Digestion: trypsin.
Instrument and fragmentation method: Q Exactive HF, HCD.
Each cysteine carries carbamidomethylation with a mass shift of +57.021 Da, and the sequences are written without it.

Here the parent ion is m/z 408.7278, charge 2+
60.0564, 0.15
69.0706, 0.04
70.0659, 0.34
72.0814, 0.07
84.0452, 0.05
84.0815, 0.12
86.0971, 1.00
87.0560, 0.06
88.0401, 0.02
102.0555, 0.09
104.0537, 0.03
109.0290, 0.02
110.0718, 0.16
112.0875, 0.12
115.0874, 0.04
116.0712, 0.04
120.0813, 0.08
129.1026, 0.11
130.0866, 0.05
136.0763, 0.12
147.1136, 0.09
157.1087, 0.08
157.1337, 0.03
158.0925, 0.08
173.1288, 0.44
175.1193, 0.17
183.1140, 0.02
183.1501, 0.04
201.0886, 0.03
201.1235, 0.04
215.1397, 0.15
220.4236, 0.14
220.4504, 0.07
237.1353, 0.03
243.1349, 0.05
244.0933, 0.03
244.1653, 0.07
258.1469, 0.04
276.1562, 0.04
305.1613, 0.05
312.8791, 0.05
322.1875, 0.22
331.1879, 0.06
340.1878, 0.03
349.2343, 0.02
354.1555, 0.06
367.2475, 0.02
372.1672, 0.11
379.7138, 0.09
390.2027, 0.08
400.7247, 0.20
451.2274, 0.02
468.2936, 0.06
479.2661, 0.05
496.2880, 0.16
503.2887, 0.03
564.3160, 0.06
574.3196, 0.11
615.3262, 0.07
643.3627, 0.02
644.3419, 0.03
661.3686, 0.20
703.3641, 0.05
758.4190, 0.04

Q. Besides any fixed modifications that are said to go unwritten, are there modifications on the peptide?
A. None.

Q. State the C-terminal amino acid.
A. Lysine, K.

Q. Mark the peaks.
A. 84.0452 [immonium E-H2O] | 84.0815 [immonium K-NH3] | 86.0971 [immonium L/I] | 87.0560 [immonium N] | 102.0555 [immonium E] | 129.1026 [y1-H2O] | 130.0866 [y1-NH3] | 147.1136 [y1] | 215.1397 [a2] | 243.1349 [b2] | 258.1469 [y2-H2O] | 276.1562 [y2] | 390.2027 [y3] | 503.2887 [y4] | 574.3196 [y5] | 703.3641 [y6]

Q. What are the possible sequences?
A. IEALNEK - 99%

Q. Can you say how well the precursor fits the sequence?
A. By calculation the m/z is 408.7267, which means an error of +2.6 ppm.